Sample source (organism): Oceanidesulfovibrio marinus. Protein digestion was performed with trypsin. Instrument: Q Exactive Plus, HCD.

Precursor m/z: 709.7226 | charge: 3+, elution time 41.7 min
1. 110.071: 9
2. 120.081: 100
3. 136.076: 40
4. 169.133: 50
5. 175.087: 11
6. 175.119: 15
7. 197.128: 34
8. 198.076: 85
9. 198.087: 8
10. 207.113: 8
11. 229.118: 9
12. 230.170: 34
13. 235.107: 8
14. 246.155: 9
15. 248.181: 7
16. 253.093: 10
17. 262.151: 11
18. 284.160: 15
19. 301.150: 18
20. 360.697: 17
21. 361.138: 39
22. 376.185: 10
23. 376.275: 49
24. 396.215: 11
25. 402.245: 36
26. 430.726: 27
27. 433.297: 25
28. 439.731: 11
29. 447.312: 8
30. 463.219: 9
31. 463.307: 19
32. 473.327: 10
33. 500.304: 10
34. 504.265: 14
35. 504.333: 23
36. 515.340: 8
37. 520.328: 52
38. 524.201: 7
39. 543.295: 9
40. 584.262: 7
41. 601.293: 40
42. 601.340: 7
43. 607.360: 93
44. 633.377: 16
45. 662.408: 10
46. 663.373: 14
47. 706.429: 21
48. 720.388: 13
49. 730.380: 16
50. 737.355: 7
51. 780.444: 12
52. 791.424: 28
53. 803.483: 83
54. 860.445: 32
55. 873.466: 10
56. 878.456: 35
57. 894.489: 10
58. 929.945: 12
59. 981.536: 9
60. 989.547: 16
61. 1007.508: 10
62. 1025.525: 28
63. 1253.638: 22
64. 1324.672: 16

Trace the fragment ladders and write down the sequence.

A precursor at m/z 709.7226 with charge 3+ means a neutral mass of 2126.146 Da.

y series from the C-terminal end, starting value H2O + H+ (19.018):
y1 376.275: +357.257 = K(+229.16)
y2 463.307: +87.032 = S
y3 520.328: +57.021 = G
y4 607.360: +87.032 = S
y5 706.429: +99.069 = V
y6 803.483: +97.054 = P
y ion 989.547: +186.064 = a mass that would fit W, or A + D, or E + G
Last y -> MH+ (whole peptide): 1137.61 = an unresolved gap

Start at 1.007 (a proton) and follow the b series from the N-terminus:
b ion 500.304: +499.297 = a mass that would fit N + R, after taking off the terminal +229.16
b ion 720.388: +220.084 = a mass that would fit G + Y
b ion 791.424: +71.036 = A
b ion 878.456: +87.032 = S
b ion 1025.525: +147.069 = F
b ion 1253.638: +228.113 = a mass that would fit D + L/I, or E + V, or M + P
b ion 1324.672: +71.034 = A

b 1025.525 plus y 989.547 differs from the neutral mass plus two protons by 113.09 = L/I
b 1253.638 plus y 989.547 differs from the neutral mass plus two protons by 115.02 = D

Sequence with mass gaps: <gap 499.297><gap 220.084>ASFLDAPVSGSK(tmt). Each L may be isoleucine.

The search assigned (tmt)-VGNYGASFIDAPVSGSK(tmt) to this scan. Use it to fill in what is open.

(tmt)-VGN weighs 499.296, for the gap of 499.297.
YG weighs 220.085, for the gap of 220.084.
The peptide's calculated mass is 2126.141 Da.

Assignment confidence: 0.99
Peak labels: 120.081 immonium F; 136.076 immonium Y; 169.133 internal-PV-CO; 197.128 internal-PV; 207.113 internal-SF-CO; 229.118 internal-ID; 230.170 cleaved tag; 235.107 internal-SF; 284.160 internal-PVS; 376.185 internal-FID; 376.275 y1; 402.245 y6²⁺; 463.219 internal-SFID; 463.307 y2; 500.304 b3; 520.328 y3; 607.360 y4; 706.429 y5; 720.388 b5; 791.424 b6; 803.483 y6; 860.445 b7-H2O; 878.456 b7; 989.547 y8; 1007.508 b8-H2O; 1025.525 b8; 1253.638 b10; 1324.672 b11
Looks chimeric with: (tmt)-EIEEYNC(cam)QVLVHDPLAVPEEAR, charge 4, m/z 710.61; its peaks: 175.119 y1; 246.155 y2; 601.293 y5; 601.340 b3; 730.380 b4; 981.536 y9